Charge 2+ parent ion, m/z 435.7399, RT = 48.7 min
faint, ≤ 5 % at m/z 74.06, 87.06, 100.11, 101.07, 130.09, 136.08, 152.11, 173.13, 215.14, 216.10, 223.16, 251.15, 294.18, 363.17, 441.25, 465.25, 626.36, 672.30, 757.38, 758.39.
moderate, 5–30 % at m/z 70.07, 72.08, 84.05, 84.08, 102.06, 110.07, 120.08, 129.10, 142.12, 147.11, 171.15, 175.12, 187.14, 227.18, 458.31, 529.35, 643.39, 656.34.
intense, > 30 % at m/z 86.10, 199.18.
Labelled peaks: y1 (147.11) | y2 (294.18) | y3 (441.25) | y5 (656.34) | y6 (757.38) | b2 (215.14) | y1-18 (129.10) | y1-17 (130.09) | a2 (187.14) | int. SQ (216.10) | int. SQF (363.17) | imm T (74.06) | imm Q-17 (84.05) | imm K-17 (84.08) | imm L/I (86.10) | imm Q (101.07) | imm F (120.08)
Match: LTSQFFK, 98%
Modifications: none
Formula: C42H63N9O11
Matched intensity: 52%
Bond coverage: 5 of 6
Protein: Uncharacterized protein (GL50803_002012, A0A644EZE4)
Location: 106-112
Taxon: Giardia intestinalis

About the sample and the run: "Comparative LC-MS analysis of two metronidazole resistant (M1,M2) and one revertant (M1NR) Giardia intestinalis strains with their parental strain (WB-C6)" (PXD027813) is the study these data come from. The sample was prepared from Giardia lamblia ATCC 50803. Sample conditions: material: trophozoite cells; medium: TYI-S-33; strain: WB-C6; genotype: parental, metronidazole sensitive. Enzymatic digestion was performed using trypsin. The peptide ions were fragmented by HCD; the mass spectrometer was Q Exactive Plus.